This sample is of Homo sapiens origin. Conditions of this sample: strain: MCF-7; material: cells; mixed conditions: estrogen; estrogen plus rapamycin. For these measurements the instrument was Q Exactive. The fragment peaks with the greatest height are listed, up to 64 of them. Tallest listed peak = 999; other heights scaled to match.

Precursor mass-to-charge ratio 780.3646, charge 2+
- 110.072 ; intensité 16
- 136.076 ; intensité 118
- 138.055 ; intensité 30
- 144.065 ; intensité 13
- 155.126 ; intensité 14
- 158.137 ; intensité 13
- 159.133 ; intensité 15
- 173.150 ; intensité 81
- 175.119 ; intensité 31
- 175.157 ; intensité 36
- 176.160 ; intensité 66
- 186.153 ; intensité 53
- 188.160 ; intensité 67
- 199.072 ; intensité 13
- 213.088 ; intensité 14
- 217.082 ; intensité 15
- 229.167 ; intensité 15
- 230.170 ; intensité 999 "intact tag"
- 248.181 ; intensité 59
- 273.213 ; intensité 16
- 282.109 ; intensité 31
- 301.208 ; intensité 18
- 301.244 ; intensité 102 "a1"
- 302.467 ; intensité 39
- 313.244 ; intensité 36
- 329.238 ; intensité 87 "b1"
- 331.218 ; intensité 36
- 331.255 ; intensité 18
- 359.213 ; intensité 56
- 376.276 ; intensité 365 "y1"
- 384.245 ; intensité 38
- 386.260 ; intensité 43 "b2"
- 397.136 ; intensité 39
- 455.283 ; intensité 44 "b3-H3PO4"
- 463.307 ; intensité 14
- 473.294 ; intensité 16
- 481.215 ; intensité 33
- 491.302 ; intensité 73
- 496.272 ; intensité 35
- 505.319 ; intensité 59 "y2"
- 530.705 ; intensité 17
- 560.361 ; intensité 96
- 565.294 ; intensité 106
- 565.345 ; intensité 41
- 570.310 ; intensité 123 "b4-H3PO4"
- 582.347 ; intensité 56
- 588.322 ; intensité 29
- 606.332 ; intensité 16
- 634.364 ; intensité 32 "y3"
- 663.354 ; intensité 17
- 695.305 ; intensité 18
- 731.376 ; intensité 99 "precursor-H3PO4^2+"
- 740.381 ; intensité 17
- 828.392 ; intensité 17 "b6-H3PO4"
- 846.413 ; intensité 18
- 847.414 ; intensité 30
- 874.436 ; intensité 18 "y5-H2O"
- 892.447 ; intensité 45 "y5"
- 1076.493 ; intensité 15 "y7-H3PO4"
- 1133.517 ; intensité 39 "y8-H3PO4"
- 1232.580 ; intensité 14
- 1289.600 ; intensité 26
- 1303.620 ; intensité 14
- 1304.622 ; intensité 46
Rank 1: [TMT6plex]-VGS[Phospho]DEEEEK[TMT6plex] (0.99)
Modifications: a TMT 6/10/11-plex tag on the N-terminus, phosphorylation on S3 and a TMT 6/10/11-plex tag on K9
Chemical formula: C56[13C]8H105N12[15N]2O28P
Error: -1.5 ppm
Intensity explained: 55%
Neutral mass: 1558.715 Da
Residues whose order the peaks leave open: S3-D4